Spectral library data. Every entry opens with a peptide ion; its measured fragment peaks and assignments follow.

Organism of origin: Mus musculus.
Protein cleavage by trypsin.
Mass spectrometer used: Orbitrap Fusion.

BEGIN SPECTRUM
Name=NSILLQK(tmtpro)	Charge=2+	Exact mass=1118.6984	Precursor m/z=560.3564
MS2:
* 115.05(20)
* 136.08(50)
* 157.06(55)
* 173.13(56) int(SI-CO)
* 174.09(315) a2
* 180.11(17)
* 184.07(240) b2-H2O
* 185.06(20) b2-NH3
* 199.18(268) int(IL-CO)
* 201.10(23)
* 201.12(57) int(SI)
* 202.08(629) b2
* 202.09(33)
* 226.12(52)
* 227.18(189) int(IL)
* 228.13(23)
* 230.17(102)
* 232.18(20)
* 233.18(42)
* 238.12(105)
* 242.15(50) int(LQ)
* 251.15(34)
* 252.14(50)
* 256.13(18)
* 267.15(26)
* 269.16(77)
* 270.15(97)
* 272.68(20)
* 279.15(158)
* 280.13(66)
* 281.19(60)
* 281.68(54)
* 287.17(114) a3
* 290.19(31)
* 296.20(21) int(SIL-H2O)
* 297.16(646) b3-H2O
* 298.13(19)
* 298.14(198) b3-NH3
* 305.22(126) intact tag
* 314.21(48) int(SIL)
* 315.17(999) b3
* 334.87(23)
* 335.38(19)
* 338.22(19)
* 346.74(18)
* 365.22(31)
* 383.23(44)
* 388.29(103)
* 398.33(20)
* 410.24(66) b4-H2O
* 411.23(45) b4-NH3
* 428.25(94) b4
* 451.32(845) y1
* 562.35(312) y2-NH3
* 579.38(629) y2
* 589.36(36)
* 657.43(39)
* 692.46(519) y3
* 751.73(21)
* 788.52(41) y4-NH3
* 805.55(262) y4
* 812.74(24)
* 918.63(28) y5
* 1110.61(18)
END SPECTRUM
P(correct): 99%